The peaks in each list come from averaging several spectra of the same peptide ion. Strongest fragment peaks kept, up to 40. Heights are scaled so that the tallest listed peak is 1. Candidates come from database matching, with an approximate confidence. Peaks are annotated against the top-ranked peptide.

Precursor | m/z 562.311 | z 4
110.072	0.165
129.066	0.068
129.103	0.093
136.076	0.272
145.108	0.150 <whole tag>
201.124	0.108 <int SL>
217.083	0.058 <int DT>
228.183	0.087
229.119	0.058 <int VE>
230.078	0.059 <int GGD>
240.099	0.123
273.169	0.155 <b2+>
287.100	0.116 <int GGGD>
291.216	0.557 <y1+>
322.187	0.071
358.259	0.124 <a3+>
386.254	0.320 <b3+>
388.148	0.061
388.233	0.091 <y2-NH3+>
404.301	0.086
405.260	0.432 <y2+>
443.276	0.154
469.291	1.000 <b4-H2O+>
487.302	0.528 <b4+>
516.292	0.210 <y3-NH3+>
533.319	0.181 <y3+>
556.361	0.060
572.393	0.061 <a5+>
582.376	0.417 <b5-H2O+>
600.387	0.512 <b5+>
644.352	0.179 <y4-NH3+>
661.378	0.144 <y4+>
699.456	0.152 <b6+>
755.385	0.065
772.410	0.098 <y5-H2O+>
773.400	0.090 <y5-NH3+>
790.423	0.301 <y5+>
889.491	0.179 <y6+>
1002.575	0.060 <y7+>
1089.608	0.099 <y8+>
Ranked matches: {"[iTRAQ4plex]-GAITIVGGGDTASLVEQQNK[iTRAQ4plex]": "99%"}
PTMs: an iTRAQ 4-plex tag on the N-terminus and an iTRAQ 4-plex tag on K20; Elemental formula: C90[13C]6H164N26[15N]2O33; Calculated mass: 2245.2158 Da; Explained intensity: 83%; Backbone bonds with an ion: 13 of 19; Species: Plasmodium falciparum

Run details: Origin (species): Plasmodium falciparum. Fragmentation = HCD.